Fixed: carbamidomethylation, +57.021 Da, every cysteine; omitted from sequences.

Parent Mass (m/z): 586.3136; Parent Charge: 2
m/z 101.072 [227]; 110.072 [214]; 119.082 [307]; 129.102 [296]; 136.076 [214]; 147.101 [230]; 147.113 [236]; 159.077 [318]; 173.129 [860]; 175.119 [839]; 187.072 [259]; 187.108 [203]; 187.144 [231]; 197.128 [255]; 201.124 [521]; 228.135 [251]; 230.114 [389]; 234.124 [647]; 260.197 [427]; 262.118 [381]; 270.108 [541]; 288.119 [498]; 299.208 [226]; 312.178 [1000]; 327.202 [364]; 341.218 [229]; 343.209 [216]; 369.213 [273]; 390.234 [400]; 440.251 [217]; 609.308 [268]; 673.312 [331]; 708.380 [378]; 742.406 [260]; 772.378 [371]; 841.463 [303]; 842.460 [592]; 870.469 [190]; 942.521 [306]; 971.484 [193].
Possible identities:
1) TQTVMHSLVR: 90%
PTMs: none; Calculated mass: 1170.6179 Da; Share of listed intensity explained: 18%; Backbone bonds with an ion: 4 of 9; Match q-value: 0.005; From protein: AAA+ ATPase domain-containing protein (CHLRE_17g747247v5, A0A2K3CS49); Protein positions: 912-921; Organism: Chlamydomonas reinhardtii; Measured neutral mass: 1170.613 Da
Annotated peaks:
m/z 101.072 [227] <Imm-Q>; 110.072 [214] <Imm-H>; 119.082 [307] <unknown>; 129.102 [296] <unknown>; 136.076 [214] <unknown>; 147.101 [230] <unknown>; 147.113 [236] <unknown>; 159.077 [318] <unknown>; 173.129 [860] <unknown>; 175.119 [839] <y1+>; 187.072 [259] <unknown>; 187.108 [203] <unknown>; 187.144 [231] <unknown>; 197.128 [255] <unknown>; 201.124 [521] <unknown>; 228.135 [251] <unknown>; 230.114 [389] <b2+>; 234.124 [647] <unknown>; 260.197 [427] <unknown>; 262.118 [381] <unknown>; 270.108 [541] <unknown>; 288.119 [498] <unknown>; 299.208 [226] <unknown>; 312.178 [1000] <unknown>; 327.202 [364] <unknown>; 341.218 [229] <unknown>; 343.209 [216] <unknown>; 369.213 [273] <unknown>; 390.234 [400] <unknown>; 440.251 [217] <unknown>; 609.308 [268] <unknown>; 673.312 [331] <unknown>; 708.380 [378] <unknown>; 742.406 [260] <y6+>; 772.378 [371] <unknown>; 841.463 [303] <y7+>; 842.460 [592] <unknown>; 870.469 [190] <unknown>; 942.521 [306] <y8+>; 971.484 [193] <unknown>.

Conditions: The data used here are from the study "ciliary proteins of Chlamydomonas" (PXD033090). organism=Chlamydomonas reinhardtii. Cilia isolated by pH shock deciliation and sucrose gradient; RIPA lysis, acetone precipitation, reduction/alkylation, trypsin digestion in SDC; nano-LC C18 (EASY-nLC1200) on Q Exactive HF-X, DDA top 20 HCD; label-free quantification. Sample conditions: strain: 21gr (CC-1690, mt+); genotype: wild type; material: cilia. Cleavage enzyme: trypsin. Note that fragmentation was by HCD.